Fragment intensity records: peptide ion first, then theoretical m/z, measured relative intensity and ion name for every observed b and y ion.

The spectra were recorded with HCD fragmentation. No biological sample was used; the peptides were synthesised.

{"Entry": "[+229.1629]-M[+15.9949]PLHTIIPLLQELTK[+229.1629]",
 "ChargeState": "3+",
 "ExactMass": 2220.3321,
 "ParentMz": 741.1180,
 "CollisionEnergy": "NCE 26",
 "mz": [526.312, 585.868, 1170.729, 469.770, 1051.617, 816.473, 477.323, 847.509, 631.381, 719.450, 590.407, 687.923, 751.952, 413.228, 873.015, 376.276, 960.593, 642.410, 574.839, 923.539, 938.533, 1283.814, 1073.677, 362.704, 424.258, 724.401, 480.800, 825.449, 1261.754, 1374.838, 377.206, 587.342, 874.548, 1396.898],
 "int": [100, 67, 58, 52, 42, 39, 36, 34, 29, 29, 28, 28, 23, 22, 18, 17, 13, 10, 9, 8, 8, 5, 4, 3, 3, 3, 2, 2, 2, 2, 1, 1, 1, 1],
 "assignment": ["b7^2", "y8^2", "y8", "b6^2", "b7", "b12^2", "y2", "y5", "b9^2", "y4", "y3", "b10^2", "b11^2", "b5^2", "b13^2", "y1", "y6", "y9^2", "b8^2", "b14^2", "b6", "y9", "y7", "b4^2", "y5^2", "b4", "y6^2", "b5", "b9", "b10", "b1", "b3", "y13^2", "y10"]}

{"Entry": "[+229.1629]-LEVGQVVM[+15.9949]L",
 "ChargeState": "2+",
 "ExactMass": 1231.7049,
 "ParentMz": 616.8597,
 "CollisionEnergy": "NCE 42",
 "mz": [756.445, 472.297, 855.514, 628.387, 571.365, 279.137, 343.254, 954.582, 378.206, 132.102],
 "int": [100, 33, 31, 30, 25, 21, 10, 4, 2, 1],
 "assignment": ["b5", "b2", "b6", "b4", "b3", "y2", "b1", "b7", "y3", "y1"]}

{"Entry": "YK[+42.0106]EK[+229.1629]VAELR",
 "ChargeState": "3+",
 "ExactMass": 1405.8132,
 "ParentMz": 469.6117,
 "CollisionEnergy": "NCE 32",
 "mz": [537.329, 622.382, 472.808, 288.203, 488.283, 587.351, 175.119, 410.742, 334.176, 417.246, 463.219, 460.276, 919.545],
 "int": [100, 45, 28, 22, 19, 17, 16, 16, 14, 5, 3, 2, 2],
 "assignment": ["y7^2", "y8^2", "y6^2", "y2", "y4", "y5", "y1", "b4^2", "b2", "y3", "b3", "b5^2", "b5"]}

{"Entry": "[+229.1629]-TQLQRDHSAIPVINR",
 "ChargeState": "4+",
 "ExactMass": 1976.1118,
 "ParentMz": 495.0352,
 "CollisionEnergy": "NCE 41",
 "mz": [598.367, 486.277, 554.807, 402.246, 501.314, 633.841, 175.119, 299.687, 370.207, 399.218, 459.276, 289.162, 331.218, 428.764, 572.361, 690.383, 422.897, 700.419, 711.451, 971.547, 782.488, 856.520],
 "int": [100, 70, 48, 44, 35, 34, 19, 18, 18, 14, 11, 7, 5, 5, 5, 4, 3, 3, 2, 2, 1, 1],
 "assignment": ["y5", "b6^2", "b7^2", "y3", "y4", "b9^2", "y1", "y5^2", "b7^3", "b8^3", "b2", "y2", "b1", "b5^2", "b3", "b10^2", "b9^3", "b4", "y6", "b6", "y7", "b5"]}

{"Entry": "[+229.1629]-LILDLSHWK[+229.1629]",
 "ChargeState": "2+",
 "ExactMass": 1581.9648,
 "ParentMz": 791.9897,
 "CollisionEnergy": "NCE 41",
 "mz": [343.254, 376.276, 684.449, 562.355, 456.338, 884.565, 699.414, 797.533, 786.446, 899.530, 569.422, 1014.557, 1127.641, 1021.624, 1240.725, 564.324],
 "int": [100, 86, 77, 55, 39, 23, 22, 20, 18, 16, 11, 9, 8, 7, 7, 3],
 "assignment": ["b1", "y1", "b4", "y2", "b2", "b6", "y3", "b5", "y4", "y5", "b3", "y6", "y7", "b7", "y8", "y7^2"]}

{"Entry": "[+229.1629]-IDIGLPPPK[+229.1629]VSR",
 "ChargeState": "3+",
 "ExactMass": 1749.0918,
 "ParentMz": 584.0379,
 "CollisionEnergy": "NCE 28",
 "mz": [505.321, 646.916, 741.471, 458.281, 628.387, 704.430, 590.374, 1009.636, 175.119, 788.497, 912.583, 343.254, 571.365, 815.530, 456.795, 561.863, 695.447],
 "int": [100, 54, 46, 32, 26, 14, 13, 12, 11, 11, 9, 7, 7, 6, 4, 2, 2],
 "assignment": ["y7^2", "y10^2", "b5", "b2", "b4", "y11^2", "y9^2", "y7", "y1", "b11^2", "y6", "b1", "b3", "y5", "y6^2", "y8^2", "b9^2"]}

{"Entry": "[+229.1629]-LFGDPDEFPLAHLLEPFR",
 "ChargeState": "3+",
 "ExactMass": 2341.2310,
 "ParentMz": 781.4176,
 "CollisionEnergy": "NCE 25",
 "mz": [841.443, 596.846, 662.371, 840.941, 1003.493, 1150.562, 670.380, 911.510, 1192.684, 661.367, 784.901, 962.506, 419.240, 774.451, 874.451, 456.259, 982.547, 734.901, 897.985, 548.283, 491.777, 1431.736, 1095.631, 175.119, 1000.499, 343.254, 1084.567, 1360.699, 490.323, 1339.752, 322.187, 547.344, 759.424, 926.965],
 "int": [100, 96, 95, 86, 68, 61, 47, 44, 44, 42, 39, 37, 35, 33, 29, 28, 21, 20, 20, 17, 13, 13, 10, 8, 6, 5, 5, 5, 3, 3, 2, 2, 1, 1],
 "assignment": ["b13^2", "y10^2", "b4", "y14^2", "b7", "b8", "y11^2", "y7", "y10", "y5", "b12^2", "b15^2", "y3", "y6", "b6", "y7^2", "y8", "y12^2", "b14^2", "y4", "y8^2", "b11", "y9", "y1", "y17^2", "b1", "b17^2", "b10", "b2", "y11", "y2", "b3", "b5", "y16^2"]}

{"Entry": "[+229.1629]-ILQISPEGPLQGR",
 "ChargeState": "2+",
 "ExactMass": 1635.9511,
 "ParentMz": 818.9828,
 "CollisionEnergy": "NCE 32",
 "mz": [343.254, 584.397, 627.357, 1294.711, 940.485, 784.513, 456.338, 697.481, 853.453, 1053.569, 1181.627, 1010.608, 1067.630, 175.119, 232.140, 1277.767, 570.336, 1462.847, 360.199, 756.400, 1405.825],
 "int": [100, 90, 85, 79, 78, 66, 64, 59, 58, 44, 43, 41, 18, 15, 9, 9, 7, 6, 5, 3, 3],
 "assignment": ["b1", "b3", "y6", "y12", "y9", "b5", "b2", "b4", "y8", "y10", "y11", "b7", "b8", "y1", "y2", "b10", "y5", "b12", "y3", "y7", "b11"]}

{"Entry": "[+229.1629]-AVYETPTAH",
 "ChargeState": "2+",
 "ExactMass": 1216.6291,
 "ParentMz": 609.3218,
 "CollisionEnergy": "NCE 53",
 "mz": [156.077, 301.207, 400.276, 563.339, 692.382, 227.114, 793.429, 328.162, 425.214],
 "int": [100, 93, 83, 38, 22, 13, 2, 1, 1],
 "assignment": ["y1", "b1", "b2", "b3", "b4", "y2", "b5", "y3", "y4"]}